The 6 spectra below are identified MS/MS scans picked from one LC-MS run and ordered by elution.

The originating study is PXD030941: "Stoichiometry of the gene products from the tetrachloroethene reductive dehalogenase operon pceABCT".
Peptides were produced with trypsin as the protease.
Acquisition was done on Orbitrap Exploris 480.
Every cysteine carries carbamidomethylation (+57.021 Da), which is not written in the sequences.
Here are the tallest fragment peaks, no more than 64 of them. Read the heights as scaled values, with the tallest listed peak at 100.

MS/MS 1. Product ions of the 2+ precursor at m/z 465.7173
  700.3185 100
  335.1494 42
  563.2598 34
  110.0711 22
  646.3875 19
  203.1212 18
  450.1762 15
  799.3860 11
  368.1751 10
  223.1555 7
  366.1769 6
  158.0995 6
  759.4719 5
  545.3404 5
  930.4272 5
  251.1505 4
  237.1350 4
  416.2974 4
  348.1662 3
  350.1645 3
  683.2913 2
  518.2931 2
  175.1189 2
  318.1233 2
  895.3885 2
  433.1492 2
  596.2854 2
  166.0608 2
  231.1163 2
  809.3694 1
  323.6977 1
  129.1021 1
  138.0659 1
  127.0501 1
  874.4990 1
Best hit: MVHIDCR [99%]
Matched intensity: 84%
Neutral mass: 929.420 Da
Annotated peaks: 700.3185 y5+, 335.1494 y2+, 563.2598 y4+, 110.0711 imm H, 203.1212 a2+, 450.1762 y3+, 799.3860 y6+, 368.1751 b3+, 223.1555 internal HI-CO, 366.1769 internal HID, 930.4272 prec+, 251.1505 internal HI, 237.1350 internal VH, 350.1645 b3-H2O+, 683.2913 y5-NH3+, 175.1189 y1+, 318.1233 y2-NH3+, 433.1492 y3-NH3+, 596.2854 b5+, 231.1163 b2+

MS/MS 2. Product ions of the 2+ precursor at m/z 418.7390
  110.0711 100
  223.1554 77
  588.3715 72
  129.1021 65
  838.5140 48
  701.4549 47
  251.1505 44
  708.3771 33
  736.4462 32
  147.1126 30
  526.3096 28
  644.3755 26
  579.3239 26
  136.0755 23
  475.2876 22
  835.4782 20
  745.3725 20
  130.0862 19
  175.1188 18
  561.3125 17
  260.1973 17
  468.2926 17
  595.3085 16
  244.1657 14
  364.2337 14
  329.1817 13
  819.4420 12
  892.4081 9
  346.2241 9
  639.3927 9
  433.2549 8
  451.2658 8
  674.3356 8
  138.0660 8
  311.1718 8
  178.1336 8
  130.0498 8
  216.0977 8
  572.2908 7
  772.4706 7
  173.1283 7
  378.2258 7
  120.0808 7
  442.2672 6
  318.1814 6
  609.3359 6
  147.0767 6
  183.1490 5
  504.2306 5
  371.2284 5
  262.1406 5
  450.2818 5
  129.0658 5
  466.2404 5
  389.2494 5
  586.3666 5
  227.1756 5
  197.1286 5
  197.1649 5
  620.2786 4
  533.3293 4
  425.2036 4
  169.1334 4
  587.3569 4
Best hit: KGFLM[Oxidation]PK [90%]
Matched intensity: 18%
Neutral mass: 835.463 Da
Annotated peaks: 129.1021 y1-H2O+, 708.3771 y6+, 147.1126 y1+, 644.3755 y6-CH4SO+, 130.0862 y1-NH3+, 244.1657 y2+, 120.0808 imm F, 587.3569 y5-CH4SO+

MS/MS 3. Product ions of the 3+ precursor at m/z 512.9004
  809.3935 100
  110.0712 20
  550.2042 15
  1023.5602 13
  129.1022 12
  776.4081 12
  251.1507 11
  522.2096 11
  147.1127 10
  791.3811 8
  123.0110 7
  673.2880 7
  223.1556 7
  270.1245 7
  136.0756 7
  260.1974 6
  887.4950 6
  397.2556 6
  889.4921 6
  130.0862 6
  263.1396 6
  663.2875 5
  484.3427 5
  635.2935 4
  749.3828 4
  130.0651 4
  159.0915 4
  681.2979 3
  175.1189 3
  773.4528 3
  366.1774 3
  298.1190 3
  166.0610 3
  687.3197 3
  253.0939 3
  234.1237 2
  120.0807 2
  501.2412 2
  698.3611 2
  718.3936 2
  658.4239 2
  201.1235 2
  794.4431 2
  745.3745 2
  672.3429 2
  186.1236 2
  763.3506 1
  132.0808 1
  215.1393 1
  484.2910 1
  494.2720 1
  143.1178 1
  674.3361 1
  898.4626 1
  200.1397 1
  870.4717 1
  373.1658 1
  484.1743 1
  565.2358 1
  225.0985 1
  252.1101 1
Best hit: TREGNDLWNEM[Oxidation]R [90%]
Matched intensity: 5%
Neutral mass: 1535.679 Da
Annotated peaks: 673.2880 b6+, 159.0915 imm W, 175.1189 y1+, 687.3197 y5-CH4SO+, 501.2412 y4-CH4SO+, 565.2358 y4+

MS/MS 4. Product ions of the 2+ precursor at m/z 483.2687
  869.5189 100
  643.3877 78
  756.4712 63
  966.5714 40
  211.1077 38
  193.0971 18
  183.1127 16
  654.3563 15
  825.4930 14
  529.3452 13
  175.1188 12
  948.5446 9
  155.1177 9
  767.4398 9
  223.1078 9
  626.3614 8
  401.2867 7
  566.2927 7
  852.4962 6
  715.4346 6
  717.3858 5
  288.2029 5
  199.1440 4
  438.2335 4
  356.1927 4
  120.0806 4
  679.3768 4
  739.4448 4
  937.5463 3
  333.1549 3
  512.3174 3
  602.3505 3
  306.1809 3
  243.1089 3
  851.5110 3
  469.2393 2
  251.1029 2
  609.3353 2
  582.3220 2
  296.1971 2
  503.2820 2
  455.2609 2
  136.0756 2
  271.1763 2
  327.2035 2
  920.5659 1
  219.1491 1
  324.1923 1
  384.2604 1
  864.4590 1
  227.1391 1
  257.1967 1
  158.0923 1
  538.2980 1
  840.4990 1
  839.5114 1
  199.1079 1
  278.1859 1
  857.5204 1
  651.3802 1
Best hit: SYLVNLEK [90%]
Matched intensity: 4%
Neutral mass: 964.523 Da
Annotated peaks: 223.1078 a2+, 715.4346 y6+, 602.3505 y5+, 251.1029 b2+, 503.2820 y4+, 136.0756 imm Y

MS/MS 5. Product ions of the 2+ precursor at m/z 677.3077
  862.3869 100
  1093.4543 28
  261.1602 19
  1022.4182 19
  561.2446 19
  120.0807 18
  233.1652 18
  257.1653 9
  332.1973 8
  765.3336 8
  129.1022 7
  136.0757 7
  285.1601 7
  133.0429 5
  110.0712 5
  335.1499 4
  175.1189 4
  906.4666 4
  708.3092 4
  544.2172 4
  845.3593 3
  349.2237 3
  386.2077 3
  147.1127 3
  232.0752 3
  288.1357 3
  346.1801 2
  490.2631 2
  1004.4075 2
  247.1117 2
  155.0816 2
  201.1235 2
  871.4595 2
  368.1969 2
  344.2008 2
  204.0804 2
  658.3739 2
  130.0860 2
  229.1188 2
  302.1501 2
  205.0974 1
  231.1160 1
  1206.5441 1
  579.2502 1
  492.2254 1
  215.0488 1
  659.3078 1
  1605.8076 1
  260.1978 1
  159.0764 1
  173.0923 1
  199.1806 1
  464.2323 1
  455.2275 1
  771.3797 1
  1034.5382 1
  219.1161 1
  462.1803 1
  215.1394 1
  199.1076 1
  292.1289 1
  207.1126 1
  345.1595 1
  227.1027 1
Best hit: FLACPGFPECR [99%]
Matched intensity: 76%
Neutral mass: 1352.601 Da
Annotated peaks: 862.3869 y7+, 1093.4543 y9+, 261.1602 b2+, 1022.4182 y8+, 561.2446 y4+, 120.0807 imm F, 233.1652 a2+, 332.1973 b3+, 765.3336 y6+, 133.0429 imm C(cam), 335.1499 y2+, 175.1189 y1+, 708.3092 y5+, 544.2172 y4-NH3+, 845.3593 y7-NH3+, 232.0752 internal AC, 1004.4075 y8-H2O+, 155.0816 internal PG, 204.0804 internal AC-CO, 302.1501 internal PGF, 205.0974 internal GF, 1206.5441 y10+, 492.2254 b4+, 464.2323 a4+, 462.1803 internal CPGF, 199.1076 internal PE-CO, 345.1595 internal LAC, 227.1027 internal PE

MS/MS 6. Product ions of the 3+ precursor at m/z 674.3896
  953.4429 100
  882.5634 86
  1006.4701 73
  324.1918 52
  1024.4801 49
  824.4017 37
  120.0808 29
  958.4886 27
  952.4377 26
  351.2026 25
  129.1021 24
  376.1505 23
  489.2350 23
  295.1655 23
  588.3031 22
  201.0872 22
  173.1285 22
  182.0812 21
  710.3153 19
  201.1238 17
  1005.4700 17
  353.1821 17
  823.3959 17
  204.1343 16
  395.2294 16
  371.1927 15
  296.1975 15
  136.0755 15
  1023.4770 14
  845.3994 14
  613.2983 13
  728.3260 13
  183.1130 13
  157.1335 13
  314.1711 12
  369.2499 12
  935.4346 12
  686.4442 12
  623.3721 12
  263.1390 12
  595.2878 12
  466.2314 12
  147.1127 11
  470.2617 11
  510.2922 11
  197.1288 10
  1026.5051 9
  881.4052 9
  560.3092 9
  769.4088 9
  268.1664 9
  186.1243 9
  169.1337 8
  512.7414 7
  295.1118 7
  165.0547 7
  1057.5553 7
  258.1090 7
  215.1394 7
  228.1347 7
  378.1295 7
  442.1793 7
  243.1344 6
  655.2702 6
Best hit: VSLTGDPVQEIPVALEILK [90%]
Matched intensity: 13%
Neutral mass: 2020.147 Da
Annotated peaks: 882.5634 y8+, 129.1021 y1-H2O+, 686.4442 y6+, 147.1127 y1+, 1026.5051 b10+, 769.4088 b8+